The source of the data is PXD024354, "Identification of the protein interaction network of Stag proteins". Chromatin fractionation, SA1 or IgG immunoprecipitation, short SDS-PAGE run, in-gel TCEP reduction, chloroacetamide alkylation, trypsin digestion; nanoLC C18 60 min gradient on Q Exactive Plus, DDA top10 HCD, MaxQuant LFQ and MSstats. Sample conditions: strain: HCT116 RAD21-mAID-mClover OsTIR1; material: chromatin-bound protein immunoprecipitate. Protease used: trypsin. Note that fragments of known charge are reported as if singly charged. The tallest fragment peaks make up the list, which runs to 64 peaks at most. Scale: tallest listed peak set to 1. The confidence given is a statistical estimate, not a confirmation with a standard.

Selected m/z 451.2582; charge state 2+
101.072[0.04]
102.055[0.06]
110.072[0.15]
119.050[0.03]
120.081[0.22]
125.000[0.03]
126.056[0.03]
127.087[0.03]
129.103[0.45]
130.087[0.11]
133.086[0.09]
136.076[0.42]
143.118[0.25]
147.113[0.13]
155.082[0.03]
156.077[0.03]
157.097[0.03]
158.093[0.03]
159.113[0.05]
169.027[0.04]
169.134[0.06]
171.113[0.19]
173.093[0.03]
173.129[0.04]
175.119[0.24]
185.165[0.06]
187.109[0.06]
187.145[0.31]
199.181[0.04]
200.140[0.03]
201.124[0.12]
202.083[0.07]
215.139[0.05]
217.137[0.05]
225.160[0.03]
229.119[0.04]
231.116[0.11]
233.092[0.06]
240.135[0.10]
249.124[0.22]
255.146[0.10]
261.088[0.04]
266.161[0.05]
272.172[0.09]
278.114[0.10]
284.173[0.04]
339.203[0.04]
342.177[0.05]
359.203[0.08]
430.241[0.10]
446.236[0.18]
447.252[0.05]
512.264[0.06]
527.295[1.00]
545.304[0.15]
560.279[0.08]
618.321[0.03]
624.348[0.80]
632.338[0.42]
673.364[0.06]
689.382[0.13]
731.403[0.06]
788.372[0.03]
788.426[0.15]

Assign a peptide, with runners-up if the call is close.
LGVSVSPSR
Assignment confidence: 98%
Alternative assignments: none in contention

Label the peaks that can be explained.
y5-H2O+ (527.30), y6+ (632.34), a2+ (143.12), y1+ (175.12), b2+ (171.11), y4+ (446.24), y8+ (788.43), y5+ (545.30), y3+ (359.20), y7+ (731.40), y3-NH3+ (342.18), b4-H2O+ (339.20), y1-NH3+ (158.09)